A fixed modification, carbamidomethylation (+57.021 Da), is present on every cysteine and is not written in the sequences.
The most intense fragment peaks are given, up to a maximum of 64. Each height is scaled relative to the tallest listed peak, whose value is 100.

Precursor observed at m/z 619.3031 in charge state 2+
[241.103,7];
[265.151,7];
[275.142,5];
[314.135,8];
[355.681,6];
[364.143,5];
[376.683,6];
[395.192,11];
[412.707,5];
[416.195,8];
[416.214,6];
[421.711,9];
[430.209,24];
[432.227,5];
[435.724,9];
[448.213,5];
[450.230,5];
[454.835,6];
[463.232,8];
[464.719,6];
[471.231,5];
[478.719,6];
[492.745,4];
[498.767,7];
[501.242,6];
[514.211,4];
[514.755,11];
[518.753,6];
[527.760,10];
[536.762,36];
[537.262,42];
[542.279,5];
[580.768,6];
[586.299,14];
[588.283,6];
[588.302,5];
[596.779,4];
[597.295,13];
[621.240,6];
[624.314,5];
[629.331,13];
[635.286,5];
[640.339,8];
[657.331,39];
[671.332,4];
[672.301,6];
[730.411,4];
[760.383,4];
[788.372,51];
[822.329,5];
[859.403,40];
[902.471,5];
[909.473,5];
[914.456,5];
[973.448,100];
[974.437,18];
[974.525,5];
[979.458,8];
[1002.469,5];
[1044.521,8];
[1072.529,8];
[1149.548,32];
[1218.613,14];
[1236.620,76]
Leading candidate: GRSPSTAMANVF, probability 99%
Modifications: none
Elemental formula: C52H84N16O17S
Theoretical neutral mass: 1236.5921 Da
Matched intensity: 51%
Backbone bonds with an ion: 6 of 11
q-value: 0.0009
Measured neutral mass: 1236.592 Da
Peak assignments:
- 973.448: b10+
- 788.372: b8+
- 537.262: b11++ isotope
- 859.403: b9+
- 657.331: b7+
- 536.762: b11++
- 430.209: b9++
- 586.299: b6+
- 629.331: a7+
- 527.760: b11-H2O++
- 1044.521: a11+
- 416.195: internal-MANV
- 1072.529: b11+
- 265.151: y2+
- 478.719: b10-NH3++
- 635.286: y6-NH3+
- 450.230: y4+

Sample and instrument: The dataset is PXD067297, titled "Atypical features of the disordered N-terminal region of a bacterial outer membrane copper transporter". Sample: Caulobacter vibrioides NA1000. Sample conditions: strain: NA1000; medium: PYE. The digestion used trypsin. The peptides were measured on timsTOF Pro.